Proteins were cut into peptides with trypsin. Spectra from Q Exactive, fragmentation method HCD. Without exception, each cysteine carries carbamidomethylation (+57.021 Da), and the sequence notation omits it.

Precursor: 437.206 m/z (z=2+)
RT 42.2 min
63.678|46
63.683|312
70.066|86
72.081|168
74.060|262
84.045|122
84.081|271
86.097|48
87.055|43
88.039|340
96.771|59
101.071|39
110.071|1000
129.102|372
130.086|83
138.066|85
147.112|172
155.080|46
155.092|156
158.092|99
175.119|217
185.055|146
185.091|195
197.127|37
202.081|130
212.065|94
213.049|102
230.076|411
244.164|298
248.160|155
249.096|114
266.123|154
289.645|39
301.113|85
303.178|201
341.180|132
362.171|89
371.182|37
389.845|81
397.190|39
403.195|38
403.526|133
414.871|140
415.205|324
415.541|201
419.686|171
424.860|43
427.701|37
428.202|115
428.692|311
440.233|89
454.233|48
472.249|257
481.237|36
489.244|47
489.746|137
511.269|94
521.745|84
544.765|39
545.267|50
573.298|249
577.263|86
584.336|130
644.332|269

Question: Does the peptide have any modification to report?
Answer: No, none to report.

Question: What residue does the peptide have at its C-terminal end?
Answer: Lysine, i.e. K.

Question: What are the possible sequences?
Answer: DNATSHTK [high, 99%]

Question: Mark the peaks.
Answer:
74.060 imm T
84.081 imm K-17
87.055 imm N
88.039 a1
110.071 imm H
129.102 y1-18
130.086 y1-17
147.112 y1
202.081 a2
212.065 b2-18
213.049 b2-17
230.076 b2
248.160 y2
301.113 b3
371.182 y7-17^2
428.202 p-18^2
428.692 p-17^2
454.233 y4-18
472.249 y4
573.298 y5
644.332 y6